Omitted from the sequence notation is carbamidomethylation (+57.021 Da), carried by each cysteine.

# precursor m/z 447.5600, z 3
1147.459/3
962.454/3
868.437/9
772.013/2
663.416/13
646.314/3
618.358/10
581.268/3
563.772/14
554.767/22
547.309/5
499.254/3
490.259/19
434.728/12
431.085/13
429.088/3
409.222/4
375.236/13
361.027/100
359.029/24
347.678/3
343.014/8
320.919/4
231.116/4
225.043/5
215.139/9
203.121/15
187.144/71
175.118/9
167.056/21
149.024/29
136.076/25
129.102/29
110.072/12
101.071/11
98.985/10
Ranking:
1) TIEESYKDSLR	0.99
Molecular formula: C57H93N15O22
Calculated mass: 1339.6620 Da
Backbone bonds with an ion: 7 of 10
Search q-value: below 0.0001
Species: Caenorhabditis elegans
Measured neutral mass: 1339.658 Da
Fragment ions:
  187.144 a2
  136.076 immonium Y
  554.767 y9-18^2+
  490.259 y4
  563.772 y9^2+
  375.236 y3
  434.728 y7^2+
  618.358 y5
  175.118 y1
  868.437 y7
  215.139 b2
  499.254 y8^2+

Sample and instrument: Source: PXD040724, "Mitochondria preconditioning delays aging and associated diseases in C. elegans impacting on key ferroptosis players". Organism(s): Caenorhabditis elegans. Experimental condition: material: whole worms; extract: tryptic digest of worm lysate. The protein sample was treated with trypsin for digestion. Measurements were performed with Q Exactive as the instrument.